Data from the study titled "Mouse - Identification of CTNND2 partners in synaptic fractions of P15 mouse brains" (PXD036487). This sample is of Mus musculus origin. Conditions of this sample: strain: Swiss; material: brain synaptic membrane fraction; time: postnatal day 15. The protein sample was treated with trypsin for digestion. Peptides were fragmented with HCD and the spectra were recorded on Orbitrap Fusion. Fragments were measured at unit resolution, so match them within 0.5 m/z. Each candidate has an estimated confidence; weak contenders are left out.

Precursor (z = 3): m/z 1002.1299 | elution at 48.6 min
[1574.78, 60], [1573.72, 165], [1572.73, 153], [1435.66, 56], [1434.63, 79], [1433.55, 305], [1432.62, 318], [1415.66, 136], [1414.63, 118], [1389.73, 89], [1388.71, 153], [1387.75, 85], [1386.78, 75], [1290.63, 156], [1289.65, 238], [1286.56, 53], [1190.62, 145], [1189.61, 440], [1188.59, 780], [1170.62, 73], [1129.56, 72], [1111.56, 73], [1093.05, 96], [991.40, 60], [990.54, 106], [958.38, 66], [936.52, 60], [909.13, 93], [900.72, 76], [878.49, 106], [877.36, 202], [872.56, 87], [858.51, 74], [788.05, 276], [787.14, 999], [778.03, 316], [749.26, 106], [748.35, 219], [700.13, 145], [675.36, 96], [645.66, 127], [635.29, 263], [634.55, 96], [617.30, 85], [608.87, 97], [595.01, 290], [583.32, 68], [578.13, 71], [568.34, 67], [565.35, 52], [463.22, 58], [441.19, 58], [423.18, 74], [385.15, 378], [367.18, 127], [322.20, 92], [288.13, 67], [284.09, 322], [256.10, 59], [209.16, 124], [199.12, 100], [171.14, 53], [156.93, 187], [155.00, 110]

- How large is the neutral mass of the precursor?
  That works out to 3003.368 Da: (m/z − 1.00728) × 3.

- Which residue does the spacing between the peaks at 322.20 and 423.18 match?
  Gap: 100.98 | Match: threonine (T) | Residue mass: 101.05

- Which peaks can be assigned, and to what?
  463.22 -> y4+; 578.13 -> y5+ +D; 635.29 -> y6+ +G; 748.35 -> y7+ +L; 877.36 -> y8+ +E; 990.54 -> y9+ +L; 1188.59 -> y11+ +PT; 595.01 -> y11++; 1289.65 -> y12+ +T; 645.66 -> y12++; 1572.73 -> y15+ +PGE; 787.14 -> y15++; 209.16 -> b2+ +AH; 322.20 -> b3+ +L; 423.18 -> b4+ +T; 958.38 -> b9+; 1129.56 -> b11+ +GN; 565.35 -> b11++; 608.87 -> b12++ +S; 1432.62 -> b14+ +SE; 858.51 -> b17++ +PGE; 909.13 -> b18++ +T; 617.30 -> y6-H2O+; 1170.62 -> y11-H2O+; 778.03 -> y15-H2O++; 568.34 -> b5-H2O+; 1111.56 -> b11-H2O+; 1286.56 -> b13-NH3+; 1414.63 -> b14-H2O+; 749.26 -> y7+ M+1; 878.49 -> y8+ M+1; 991.40 -> y9+ M+1; 1189.61 -> y11+ M+1; 1290.63 -> y12+ M+1; 1433.55 -> b14+ M+1; 1573.72 -> y15+ M+1

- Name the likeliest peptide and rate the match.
  - AHLTYNGNSGNSSEPGETPTLELGDQTSK, 99%

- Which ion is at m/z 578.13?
  At m/z 578.13 the ion is y5+, which denotes the last 5 residues (DQTSK), charge 1+.

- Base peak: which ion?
  You are looking at y15++ at m/z 787.14, which corresponds to the last 15 residues (PGETPTLELGDQTSK), charge 2+.

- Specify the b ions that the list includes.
  b2, b3, b4, b9, b11, b12, b14, b17 and b18.

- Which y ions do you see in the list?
  y4, y5, y6, y7, y8, y9, y11, y12 and y15.